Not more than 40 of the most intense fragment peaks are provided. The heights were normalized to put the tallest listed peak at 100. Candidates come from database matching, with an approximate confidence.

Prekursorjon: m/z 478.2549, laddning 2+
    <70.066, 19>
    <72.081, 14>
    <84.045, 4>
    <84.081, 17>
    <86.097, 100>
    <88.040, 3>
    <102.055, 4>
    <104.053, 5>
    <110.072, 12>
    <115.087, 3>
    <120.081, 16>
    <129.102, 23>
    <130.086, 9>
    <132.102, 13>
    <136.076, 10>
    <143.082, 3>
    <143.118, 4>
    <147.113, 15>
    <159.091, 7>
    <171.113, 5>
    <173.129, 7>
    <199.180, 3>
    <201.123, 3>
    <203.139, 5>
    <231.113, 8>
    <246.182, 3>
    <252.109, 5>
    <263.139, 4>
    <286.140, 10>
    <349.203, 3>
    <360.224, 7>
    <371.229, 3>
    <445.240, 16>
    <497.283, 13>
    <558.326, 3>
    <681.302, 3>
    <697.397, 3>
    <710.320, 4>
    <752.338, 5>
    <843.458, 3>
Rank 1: [-17.0265]-QFSIHNVK (99%)
Modifications: cyclisation to pyroglutamate on the N-terminus
Elemental formula: C44H66N12O12
Calculated monoisotopic mass: 954.4923 Da
Precursor mass error: +3.1 ppm
Taxon: Nematostella vectensis
Precursor neutral mass: 954.495 Da
Assigned peaks: 72.081 -> imm V; 84.045 -> a(1); 84.081 -> imm K-NH3; 86.097 -> imm L/I; 110.072 -> imm H; 120.081 -> imm F; 129.102 -> y(1)-H2O; 130.086 -> y(1)-NH3; 147.113 -> y(1); 173.129 -> internal SI-CO; 201.123 -> internal SI; 231.113 -> a(2); 246.182 -> y(2); 252.109 -> internal HN; 349.203 -> y(6)(2+); 360.224 -> y(3); 497.283 -> y(4); 697.397 -> y(6); 710.320 -> b(6)

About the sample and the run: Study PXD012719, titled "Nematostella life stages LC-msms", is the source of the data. Sample source (organism): Nematostella vectensis. Protease used: trypsin. Note that the data were acquired on Q Exactive with HCD fragmentation.